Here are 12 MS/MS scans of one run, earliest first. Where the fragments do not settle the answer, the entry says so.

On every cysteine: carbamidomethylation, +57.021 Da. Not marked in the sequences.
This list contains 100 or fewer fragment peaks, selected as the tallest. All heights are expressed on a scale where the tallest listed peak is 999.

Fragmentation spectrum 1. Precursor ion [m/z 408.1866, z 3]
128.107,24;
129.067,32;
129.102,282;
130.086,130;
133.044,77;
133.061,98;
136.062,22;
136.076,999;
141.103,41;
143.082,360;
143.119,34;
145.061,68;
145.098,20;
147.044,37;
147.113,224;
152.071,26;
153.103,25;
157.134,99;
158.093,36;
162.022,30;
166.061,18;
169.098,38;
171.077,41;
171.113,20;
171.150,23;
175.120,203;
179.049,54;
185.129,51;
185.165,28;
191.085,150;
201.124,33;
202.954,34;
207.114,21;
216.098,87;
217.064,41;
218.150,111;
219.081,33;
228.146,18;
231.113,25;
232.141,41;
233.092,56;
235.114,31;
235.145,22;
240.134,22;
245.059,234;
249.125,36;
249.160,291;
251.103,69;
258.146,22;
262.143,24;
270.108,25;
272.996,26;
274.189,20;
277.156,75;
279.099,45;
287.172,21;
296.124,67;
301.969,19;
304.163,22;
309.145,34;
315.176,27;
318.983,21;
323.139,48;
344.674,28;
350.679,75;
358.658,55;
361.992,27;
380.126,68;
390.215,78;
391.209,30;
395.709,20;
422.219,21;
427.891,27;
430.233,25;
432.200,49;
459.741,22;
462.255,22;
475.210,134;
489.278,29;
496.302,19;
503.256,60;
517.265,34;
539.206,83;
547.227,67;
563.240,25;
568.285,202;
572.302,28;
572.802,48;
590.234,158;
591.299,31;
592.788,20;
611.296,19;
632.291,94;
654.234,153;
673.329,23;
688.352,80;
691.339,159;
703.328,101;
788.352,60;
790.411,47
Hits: none found

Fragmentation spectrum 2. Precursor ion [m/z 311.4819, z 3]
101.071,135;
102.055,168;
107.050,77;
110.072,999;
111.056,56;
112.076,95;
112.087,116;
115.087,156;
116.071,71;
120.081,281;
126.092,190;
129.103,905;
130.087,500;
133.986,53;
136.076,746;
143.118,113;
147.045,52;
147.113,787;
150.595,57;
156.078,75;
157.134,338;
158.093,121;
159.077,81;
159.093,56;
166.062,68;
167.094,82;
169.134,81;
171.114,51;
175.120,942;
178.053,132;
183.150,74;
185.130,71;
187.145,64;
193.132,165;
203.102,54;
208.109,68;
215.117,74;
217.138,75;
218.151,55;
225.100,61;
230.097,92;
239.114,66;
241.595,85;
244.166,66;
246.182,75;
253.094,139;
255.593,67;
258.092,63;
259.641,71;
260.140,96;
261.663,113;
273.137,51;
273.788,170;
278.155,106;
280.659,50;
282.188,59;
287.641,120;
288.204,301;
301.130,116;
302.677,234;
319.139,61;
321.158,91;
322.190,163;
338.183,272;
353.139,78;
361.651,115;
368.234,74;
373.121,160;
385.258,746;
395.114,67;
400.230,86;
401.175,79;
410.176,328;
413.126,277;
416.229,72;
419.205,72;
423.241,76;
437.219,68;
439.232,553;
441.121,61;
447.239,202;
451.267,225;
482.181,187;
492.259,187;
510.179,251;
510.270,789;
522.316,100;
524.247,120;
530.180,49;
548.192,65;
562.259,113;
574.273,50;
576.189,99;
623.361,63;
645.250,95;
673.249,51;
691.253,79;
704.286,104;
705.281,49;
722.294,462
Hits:
1. LPCDHYK 0.90
Explained intensity: 38%
Order not fixed by the main ion series: H5-Y6
Labelled peaks:
y1	147.113
y3	447.239
y4	562.259
y5	722.294
y5++	361.651
y6++	410.176
y6+++	273.788
y1-H2O	129.103
y1-NH3	130.087
y5-H2O	704.286
y5-NH3++	353.139
y6-H2O++	401.175
b2-H2O	193.132
a2	183.150
int(PCD)	373.121
int(CDH)	413.126
int(PCDH)	510.179
int(CDHY)	576.189
imm. H	110.072
imm. Y	136.076

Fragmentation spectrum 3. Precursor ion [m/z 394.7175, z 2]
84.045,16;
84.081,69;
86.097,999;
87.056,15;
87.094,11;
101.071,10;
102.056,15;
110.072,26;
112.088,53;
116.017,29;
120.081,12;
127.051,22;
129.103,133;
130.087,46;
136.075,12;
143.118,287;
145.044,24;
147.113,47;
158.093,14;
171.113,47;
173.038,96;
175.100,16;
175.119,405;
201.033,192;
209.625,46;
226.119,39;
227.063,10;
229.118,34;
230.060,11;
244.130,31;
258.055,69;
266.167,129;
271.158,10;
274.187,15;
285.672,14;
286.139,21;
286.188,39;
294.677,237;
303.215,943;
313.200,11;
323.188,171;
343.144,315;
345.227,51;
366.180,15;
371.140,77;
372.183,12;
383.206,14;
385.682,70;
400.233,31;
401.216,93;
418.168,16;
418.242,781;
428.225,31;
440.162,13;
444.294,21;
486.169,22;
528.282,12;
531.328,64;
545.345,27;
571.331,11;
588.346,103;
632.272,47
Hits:
1. QDTVAVR 0.80
2. none of these 0.20
Labelled peaks:
y1	175.119
y2	274.187
y3	345.227
y4	444.294
y5	545.345
y1-NH3	158.093
b2-NH3	227.063
a1	101.071
imm. Q-NH3	84.045
imm. R-NH3	112.088

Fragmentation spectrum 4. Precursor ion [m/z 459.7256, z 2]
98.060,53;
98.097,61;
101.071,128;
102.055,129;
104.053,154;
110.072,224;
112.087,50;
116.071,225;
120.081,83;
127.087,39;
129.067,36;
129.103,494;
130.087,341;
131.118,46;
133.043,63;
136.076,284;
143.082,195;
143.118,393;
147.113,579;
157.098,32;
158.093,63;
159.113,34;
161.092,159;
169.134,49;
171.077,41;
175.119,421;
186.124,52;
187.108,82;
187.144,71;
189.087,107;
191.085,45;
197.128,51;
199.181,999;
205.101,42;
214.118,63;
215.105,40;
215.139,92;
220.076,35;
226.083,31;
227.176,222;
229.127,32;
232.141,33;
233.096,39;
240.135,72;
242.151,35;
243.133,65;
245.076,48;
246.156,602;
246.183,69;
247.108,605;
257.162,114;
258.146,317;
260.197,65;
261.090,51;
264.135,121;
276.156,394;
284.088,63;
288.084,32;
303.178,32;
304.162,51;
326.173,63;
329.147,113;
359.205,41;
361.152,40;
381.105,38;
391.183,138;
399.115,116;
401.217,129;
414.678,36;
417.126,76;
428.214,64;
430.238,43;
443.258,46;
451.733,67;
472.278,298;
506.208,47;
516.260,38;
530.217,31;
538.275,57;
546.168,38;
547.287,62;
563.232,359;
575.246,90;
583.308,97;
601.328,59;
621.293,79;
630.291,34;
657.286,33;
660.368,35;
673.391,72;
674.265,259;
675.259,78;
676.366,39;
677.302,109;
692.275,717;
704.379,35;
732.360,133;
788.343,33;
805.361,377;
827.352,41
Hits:
1. LLEGDDEK 0.99
Explained intensity: 41%
Order not fixed by the main ion series: none
Labelled peaks:
y1	147.113
y2	276.156
y3	391.183
y4	506.208
y5	563.232
y6	692.275
y7	805.361
b2	227.176
y1-H2O	129.103
y1-NH3	130.087
y2-H2O	258.146
y6-H2O	674.265
a2	199.181
int(GDD)	288.084
int(EGDD)	417.126
imm. E	102.055

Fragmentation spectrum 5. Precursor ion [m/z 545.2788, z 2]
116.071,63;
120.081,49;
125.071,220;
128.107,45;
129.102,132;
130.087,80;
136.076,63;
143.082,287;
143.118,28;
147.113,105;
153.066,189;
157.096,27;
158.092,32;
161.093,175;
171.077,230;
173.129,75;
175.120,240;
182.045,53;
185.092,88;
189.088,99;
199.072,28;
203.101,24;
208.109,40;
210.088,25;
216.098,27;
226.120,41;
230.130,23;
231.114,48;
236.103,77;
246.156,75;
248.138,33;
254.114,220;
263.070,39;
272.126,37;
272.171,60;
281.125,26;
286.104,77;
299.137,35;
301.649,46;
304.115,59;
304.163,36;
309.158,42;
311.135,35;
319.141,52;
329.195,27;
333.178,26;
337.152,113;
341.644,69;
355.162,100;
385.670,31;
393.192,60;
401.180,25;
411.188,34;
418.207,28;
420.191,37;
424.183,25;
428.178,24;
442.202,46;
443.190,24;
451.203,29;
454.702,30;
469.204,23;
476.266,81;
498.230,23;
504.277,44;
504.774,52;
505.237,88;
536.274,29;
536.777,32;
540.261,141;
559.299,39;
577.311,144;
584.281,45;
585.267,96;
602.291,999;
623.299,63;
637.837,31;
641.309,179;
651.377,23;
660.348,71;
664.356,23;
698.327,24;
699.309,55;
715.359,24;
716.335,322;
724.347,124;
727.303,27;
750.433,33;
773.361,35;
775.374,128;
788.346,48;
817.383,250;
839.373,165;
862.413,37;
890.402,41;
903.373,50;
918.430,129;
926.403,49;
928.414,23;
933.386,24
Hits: unassigned
Part of the spectrum fits: TSDM(+15.99)TFM(+15.99)AR, 2+, precursor 546.23. Ions: y1 175.120, b2 189.088, y2 246.156, b3 304.115, y3 393.192, y4 540.261, y5 641.309, y6 788.346, y7 903.373

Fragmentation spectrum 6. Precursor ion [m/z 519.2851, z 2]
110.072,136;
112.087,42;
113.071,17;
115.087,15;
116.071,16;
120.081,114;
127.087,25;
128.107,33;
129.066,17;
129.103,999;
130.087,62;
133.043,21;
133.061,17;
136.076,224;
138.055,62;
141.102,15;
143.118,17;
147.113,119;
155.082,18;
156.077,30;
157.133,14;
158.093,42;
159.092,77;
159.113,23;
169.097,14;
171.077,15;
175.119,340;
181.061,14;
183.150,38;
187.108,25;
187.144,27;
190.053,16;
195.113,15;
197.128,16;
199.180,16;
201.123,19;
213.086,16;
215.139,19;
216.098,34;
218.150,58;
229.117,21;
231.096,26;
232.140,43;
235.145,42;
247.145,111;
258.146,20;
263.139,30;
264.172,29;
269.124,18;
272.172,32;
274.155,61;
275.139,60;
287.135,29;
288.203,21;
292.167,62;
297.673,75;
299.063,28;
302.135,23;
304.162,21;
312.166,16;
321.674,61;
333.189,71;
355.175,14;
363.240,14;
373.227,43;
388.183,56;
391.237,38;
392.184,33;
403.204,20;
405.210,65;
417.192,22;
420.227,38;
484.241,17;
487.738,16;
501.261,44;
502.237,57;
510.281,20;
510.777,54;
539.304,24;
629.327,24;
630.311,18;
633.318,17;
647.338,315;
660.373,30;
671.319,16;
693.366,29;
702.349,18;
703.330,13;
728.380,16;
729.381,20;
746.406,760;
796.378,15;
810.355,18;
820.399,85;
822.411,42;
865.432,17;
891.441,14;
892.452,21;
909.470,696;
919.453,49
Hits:
1. KYVEITER 0.95
Explained intensity: 50%
Order not fixed by the main ion series: E4-I5
Labelled peaks:
y1	175.119
y2	304.162
y3	405.210
y5	647.338
y6	746.406
y7	909.470
b2	292.167
b3	391.237
y1-NH3	158.093
y2-NH3	287.135
y3-NH3	388.183
y5-H2O	629.327
y5-NH3	630.311
y6-NH3	729.381
y7-NH3	892.452
b2-H2O	274.155
b2-NH3	275.139
b3-H2O	373.227
a2	264.172
a3	363.240
p-H2O++	510.281
p-NH3++	510.777
int(IT-CO)	187.144
int(IT-H2O)	197.128
int(VE-CO)	201.123
int(TE-H2O)	213.086
int(IT)	215.139
int(VE)	229.117
int(TE)	231.096
int(YV-CO)	235.145
int(YV)	263.139
int(YVE)	392.184
imm. R-NH3	112.087
imm. Y	136.076

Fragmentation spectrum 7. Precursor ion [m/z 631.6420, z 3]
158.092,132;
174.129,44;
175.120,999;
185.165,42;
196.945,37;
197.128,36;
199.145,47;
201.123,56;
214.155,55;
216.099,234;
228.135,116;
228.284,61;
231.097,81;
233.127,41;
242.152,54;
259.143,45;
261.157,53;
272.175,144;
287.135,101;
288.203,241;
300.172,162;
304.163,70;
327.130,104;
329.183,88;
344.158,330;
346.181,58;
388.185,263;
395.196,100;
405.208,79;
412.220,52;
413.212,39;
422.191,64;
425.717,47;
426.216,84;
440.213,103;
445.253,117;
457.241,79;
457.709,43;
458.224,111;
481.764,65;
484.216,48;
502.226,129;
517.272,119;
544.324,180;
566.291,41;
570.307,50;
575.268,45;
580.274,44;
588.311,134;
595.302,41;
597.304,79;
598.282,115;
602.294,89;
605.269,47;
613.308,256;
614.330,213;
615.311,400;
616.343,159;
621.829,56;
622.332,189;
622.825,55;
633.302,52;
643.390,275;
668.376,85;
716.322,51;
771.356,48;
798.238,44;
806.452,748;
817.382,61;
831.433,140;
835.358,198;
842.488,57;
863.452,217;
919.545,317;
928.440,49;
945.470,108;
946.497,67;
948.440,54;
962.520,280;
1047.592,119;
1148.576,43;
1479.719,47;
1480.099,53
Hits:
1. KDM(+15.99)EISDLNSQVNDLR 0.95
Explained intensity: 23%
Order not fixed by the main ion series: K1-I5, S6-D7, N13-D14
Labelled peaks:
y1	175.120
y2	288.203
y4	517.272
y4++	259.143
y5	616.343
y7	831.433
y8	945.470
b5	633.302
b7	835.358
b8	948.440
b10++	575.268
y1-NH3	158.092
y8-NH3	928.440
b7-CH4SO	771.356
Probably co-isolated: TNQIYVVVNGR, 2+, precursor 631.85. Ions: b2 216.099, b3 344.158, y4 445.253, b4 457.241, y5 544.324, y6 643.390, y7 806.452, y9 1047.592

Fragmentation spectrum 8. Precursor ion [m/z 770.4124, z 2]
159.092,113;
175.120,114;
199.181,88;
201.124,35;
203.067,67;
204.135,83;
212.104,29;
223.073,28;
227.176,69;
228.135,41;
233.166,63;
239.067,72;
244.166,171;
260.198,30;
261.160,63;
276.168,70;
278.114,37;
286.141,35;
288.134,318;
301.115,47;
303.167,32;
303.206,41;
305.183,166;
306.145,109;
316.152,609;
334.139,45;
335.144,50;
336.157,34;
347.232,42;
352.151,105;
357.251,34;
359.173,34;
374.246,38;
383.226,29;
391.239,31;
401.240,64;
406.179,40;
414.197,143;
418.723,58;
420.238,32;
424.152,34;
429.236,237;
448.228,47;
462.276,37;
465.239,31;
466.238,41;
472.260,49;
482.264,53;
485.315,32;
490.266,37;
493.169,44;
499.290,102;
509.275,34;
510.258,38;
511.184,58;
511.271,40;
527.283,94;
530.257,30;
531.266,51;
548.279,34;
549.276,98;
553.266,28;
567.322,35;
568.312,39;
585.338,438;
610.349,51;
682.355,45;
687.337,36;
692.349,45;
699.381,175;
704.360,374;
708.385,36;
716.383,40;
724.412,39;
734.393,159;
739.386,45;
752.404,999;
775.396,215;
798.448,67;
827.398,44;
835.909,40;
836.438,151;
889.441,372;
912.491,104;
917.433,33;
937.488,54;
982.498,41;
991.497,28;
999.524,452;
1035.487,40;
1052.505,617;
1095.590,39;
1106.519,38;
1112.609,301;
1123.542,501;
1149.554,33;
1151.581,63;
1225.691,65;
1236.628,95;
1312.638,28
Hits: none found

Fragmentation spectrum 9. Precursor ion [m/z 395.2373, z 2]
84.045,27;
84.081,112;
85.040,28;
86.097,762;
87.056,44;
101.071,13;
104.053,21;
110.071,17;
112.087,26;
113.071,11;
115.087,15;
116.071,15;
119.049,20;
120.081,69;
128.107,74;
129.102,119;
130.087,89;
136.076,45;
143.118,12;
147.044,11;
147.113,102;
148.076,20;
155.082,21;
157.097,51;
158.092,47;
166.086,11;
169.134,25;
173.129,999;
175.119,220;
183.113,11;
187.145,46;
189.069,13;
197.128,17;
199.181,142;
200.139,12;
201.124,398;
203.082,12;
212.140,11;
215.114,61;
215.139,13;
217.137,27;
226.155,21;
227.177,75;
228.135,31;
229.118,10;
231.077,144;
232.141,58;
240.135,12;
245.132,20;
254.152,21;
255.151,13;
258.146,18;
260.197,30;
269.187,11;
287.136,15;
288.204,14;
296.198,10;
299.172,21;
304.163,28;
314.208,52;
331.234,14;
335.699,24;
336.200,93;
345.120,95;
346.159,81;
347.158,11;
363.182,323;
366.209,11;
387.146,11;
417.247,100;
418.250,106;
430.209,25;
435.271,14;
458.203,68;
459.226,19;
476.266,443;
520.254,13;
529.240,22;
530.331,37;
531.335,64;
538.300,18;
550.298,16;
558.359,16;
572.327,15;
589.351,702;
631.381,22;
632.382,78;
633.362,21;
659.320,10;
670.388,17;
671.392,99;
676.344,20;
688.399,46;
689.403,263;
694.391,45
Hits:
1. SLLIMGR 0.75
2. none of these 0.25
Labelled peaks:
y1	175.119
y2	232.141
y3	363.182
y4	476.266
y5	589.351
b2	201.124
b3	314.208
y1-NH3	158.092
y2-NH3	215.114
y3-NH3	346.159
y5-NH3	572.327
b2-H2O	183.113
b3-H2O	296.198
a2	173.129
int(MG)	189.069
int(LL-CO)	199.181
int(IM-CO)	217.137
int(LL)	227.177
int(IM)	245.132
imm. L/I	86.097
imm. M	104.053
imm. R-NH3	112.087

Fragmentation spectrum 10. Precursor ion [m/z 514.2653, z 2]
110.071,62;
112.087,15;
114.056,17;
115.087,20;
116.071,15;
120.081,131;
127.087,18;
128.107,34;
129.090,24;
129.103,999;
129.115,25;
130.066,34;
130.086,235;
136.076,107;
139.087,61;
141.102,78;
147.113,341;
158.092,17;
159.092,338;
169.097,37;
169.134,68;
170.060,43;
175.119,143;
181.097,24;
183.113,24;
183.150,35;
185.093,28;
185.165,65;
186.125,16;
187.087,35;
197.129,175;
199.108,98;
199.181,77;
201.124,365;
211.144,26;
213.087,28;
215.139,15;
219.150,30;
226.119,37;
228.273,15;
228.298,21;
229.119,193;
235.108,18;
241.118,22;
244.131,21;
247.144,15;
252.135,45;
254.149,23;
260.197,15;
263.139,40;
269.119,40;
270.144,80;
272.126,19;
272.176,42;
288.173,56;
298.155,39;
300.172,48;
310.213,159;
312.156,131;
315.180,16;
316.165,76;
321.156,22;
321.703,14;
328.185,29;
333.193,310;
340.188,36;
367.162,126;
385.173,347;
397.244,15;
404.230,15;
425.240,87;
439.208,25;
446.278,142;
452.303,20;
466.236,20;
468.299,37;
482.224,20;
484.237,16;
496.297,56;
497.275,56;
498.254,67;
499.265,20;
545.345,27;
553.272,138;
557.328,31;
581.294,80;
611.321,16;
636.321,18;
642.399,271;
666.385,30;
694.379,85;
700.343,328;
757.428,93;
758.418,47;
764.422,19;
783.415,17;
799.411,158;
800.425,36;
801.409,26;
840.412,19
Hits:
1. DLVFSQYR 0.80
2. none of these 0.20
Labelled peaks:
y1	175.119
y4	553.272
y5	700.343
y6	799.411
b2	229.119
b3	328.185
y1-NH3	158.092
y2-NH3	321.156
a2	201.124
imm. R-NH3	112.087
imm. F	120.081
imm. R	129.115
imm. Y	136.076

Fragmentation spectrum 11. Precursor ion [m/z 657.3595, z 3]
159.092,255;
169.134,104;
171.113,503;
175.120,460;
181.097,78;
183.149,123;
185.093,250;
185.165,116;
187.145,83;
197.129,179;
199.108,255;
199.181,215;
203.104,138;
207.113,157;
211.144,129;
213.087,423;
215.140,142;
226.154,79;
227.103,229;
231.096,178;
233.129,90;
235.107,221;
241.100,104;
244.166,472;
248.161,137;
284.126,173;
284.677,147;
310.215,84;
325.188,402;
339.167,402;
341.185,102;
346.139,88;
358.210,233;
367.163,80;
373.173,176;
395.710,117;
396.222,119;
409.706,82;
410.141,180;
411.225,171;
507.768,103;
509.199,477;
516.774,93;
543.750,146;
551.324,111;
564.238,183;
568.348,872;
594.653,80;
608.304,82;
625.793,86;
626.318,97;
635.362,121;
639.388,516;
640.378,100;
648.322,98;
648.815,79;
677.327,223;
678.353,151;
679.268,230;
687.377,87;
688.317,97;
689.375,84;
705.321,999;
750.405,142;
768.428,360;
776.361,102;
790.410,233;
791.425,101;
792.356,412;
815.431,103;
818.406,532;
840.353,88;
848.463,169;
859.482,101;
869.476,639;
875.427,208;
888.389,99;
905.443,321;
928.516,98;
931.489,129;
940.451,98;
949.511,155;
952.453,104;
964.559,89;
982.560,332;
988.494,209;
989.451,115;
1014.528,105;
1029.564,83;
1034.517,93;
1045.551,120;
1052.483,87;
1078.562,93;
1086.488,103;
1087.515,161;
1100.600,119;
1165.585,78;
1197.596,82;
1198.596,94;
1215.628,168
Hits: not identified

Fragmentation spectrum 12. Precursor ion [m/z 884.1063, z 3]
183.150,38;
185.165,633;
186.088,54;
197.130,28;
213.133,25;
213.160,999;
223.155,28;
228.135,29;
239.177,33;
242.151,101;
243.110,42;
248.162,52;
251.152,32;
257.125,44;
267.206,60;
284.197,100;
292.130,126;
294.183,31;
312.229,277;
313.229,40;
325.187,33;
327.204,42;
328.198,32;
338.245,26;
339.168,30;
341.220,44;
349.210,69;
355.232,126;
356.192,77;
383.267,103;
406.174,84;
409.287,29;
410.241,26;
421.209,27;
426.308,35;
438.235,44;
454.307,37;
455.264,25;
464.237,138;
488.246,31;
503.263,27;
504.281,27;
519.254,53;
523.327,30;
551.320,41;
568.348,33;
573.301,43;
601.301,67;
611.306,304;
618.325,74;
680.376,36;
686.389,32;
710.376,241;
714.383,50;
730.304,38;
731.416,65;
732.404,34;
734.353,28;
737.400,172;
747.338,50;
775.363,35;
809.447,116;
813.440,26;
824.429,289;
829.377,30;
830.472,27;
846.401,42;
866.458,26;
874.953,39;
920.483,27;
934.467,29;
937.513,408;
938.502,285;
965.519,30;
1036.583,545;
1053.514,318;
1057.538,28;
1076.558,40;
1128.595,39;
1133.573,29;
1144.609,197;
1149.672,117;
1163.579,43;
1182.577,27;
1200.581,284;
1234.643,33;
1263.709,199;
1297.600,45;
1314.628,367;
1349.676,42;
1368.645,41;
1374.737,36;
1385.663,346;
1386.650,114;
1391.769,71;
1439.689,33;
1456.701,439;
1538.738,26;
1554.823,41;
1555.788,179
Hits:
1. ANTEFVEAQASSTAVPLNYYTVFK 0.30
2. none of these 0.70
Labelled peaks:
y2	294.183
y3++	197.130
y7	934.467
y9	1144.609
b2	186.088
Probably co-isolated: VLVAANFDEVVFDTTK, 2+, precursor 884.46. Ions: b2 213.160, y2 248.162, b3 312.229, y3 349.210, b4 383.267, b5 454.307, y4 464.237, b6 568.348, y5 611.306, y6 710.376, y7 809.447, y9 1053.514, y10 1200.581, y11 1314.628, y12 1385.663, y13 1456.701

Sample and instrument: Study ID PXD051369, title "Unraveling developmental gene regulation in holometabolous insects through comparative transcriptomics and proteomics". Species: Bombyx mori. The sample: material: whole animal; time: pupa, day 3 post-pupation; stage: pupa. Proteins were digested with trypsin. Fragmentation by HCD; spectra measured on Orbitrap Exploris 480.